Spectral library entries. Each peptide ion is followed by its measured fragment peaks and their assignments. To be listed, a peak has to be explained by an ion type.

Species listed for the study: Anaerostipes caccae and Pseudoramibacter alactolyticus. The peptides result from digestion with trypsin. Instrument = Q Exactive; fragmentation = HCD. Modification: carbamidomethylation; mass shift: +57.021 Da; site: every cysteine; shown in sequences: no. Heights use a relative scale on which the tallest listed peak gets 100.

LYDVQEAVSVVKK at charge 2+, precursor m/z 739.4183
102.0558; 10.8 imm E
129.1025; 61.7 y1-18
130.0869; 14.3 y1-17
136.0757; 100.0 imm Y
143.1184; 15.6 int(AV-28)
147.1127; 28.1 y1
169.0967; 5.5 int(VS-18)
171.1124; 6.4 int(AV)
187.1080; 19.8 int(VS)
215.1037; 6.5 int(DV)
228.1351; 6.1 int(VQ)
228.1714; 5.6 int(VK)
249.1600; 70.8 a2
275.2080; 21.7 y2
277.1555; 31.0 b2
279.0991; 6.8 int(YD)
329.1447; 8.3 int(QEA)
343.1604; 10.8 int(DVQ)
374.2759; 11.7 y3
378.1641; 5.4 int(YDV)
392.1815; 90.6 b3
463.2537; 17.4 a4
473.3415; 5.7 y4
485.7840; 9.1 y9-17^2+
491.2509; 9.1 b4
560.3802; 24.9 y5
601.3401; 13.9 y11^2+
659.4442; 15.4 y6
682.8701; 13.3 y12^2+
730.4762; 22.5 y7
859.5308; 40.5 y8
970.5463; 14.5 y9-17
987.5869; 56.1 y9
1086.6309; 16.4 y10
1201.6785; 57.3 y11
ID confidence: secure